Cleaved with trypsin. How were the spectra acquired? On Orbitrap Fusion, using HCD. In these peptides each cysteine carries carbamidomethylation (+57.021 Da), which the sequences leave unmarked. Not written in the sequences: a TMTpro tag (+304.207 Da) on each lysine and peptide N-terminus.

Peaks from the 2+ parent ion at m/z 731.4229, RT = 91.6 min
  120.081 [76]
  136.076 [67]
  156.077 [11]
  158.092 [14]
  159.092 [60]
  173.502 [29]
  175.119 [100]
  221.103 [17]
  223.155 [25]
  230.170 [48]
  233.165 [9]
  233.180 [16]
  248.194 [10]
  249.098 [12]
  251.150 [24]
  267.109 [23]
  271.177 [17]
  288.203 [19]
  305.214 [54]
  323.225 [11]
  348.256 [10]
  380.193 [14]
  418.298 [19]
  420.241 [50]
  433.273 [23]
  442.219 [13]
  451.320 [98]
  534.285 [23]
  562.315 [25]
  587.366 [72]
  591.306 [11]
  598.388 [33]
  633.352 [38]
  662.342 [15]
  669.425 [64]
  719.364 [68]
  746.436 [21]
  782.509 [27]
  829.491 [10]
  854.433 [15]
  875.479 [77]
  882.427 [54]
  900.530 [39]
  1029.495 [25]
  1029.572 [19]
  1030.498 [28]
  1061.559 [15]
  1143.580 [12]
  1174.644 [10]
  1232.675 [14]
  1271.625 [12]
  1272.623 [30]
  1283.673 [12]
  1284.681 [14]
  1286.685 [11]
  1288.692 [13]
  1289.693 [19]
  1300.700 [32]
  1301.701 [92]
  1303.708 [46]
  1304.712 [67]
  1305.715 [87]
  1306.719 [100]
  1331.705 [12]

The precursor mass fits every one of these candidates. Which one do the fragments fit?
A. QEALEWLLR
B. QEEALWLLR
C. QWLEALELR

A - QEALEWLLR. b and y ions matched: 13 for A, 10 for B and 5 for C.

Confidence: very high
Peak assignments: [(158.092, "y1-NH3+"), (159.092, "imm. W"), (175.119, "y1+"), (271.177, "y2-NH3+"), (288.203, "y2+"), (305.214, "cleaved tag"), (433.273, "b1+"), (562.315, "b2+"), (587.366, "y4+"), (633.352, "b3+"), (746.436, "b4+"), (829.491, "y6+"), (875.479, "b5+"), (900.530, "y7+"), (1029.572, "y8+"), (1061.559, "b6+"), (1174.644, "b7+")]